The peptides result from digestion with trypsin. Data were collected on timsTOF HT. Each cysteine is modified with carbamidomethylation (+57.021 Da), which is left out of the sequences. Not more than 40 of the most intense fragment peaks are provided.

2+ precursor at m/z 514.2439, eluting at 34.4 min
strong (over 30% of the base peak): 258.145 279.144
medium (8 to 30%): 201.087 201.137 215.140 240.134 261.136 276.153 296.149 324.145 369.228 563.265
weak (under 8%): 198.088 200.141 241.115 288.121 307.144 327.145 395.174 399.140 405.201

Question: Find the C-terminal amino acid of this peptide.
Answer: The residue is lysine (K).

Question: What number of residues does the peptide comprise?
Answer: The peptide is 8 residues long.

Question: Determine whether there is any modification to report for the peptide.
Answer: Yes. What should be reported: acetylation on the N-terminus.

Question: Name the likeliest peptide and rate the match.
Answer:
  [Acetyl]-VHWSAEEK, fairly high, 95%

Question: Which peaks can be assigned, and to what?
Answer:
279.144: b2
258.145: y2-H2O
276.153: y2
296.149: int(HW-CO)
563.265: y5
324.145: int(HW)
261.136: b2-H2O
201.087: int(AE)
288.121: int(SAE)
405.201: y3

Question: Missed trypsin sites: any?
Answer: No site was missed.

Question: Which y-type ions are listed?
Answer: y2, y3 and y5.

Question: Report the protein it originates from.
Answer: Hemoglobin subunit rho (P02127, Gallus gallus), residues 2 to 9; the same sequence is also encoded elsewhere (other genes: 4).

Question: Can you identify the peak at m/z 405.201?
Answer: The annotation at m/z 405.201 is y3, which stands for the last 3 residues (EEK), charge 1+.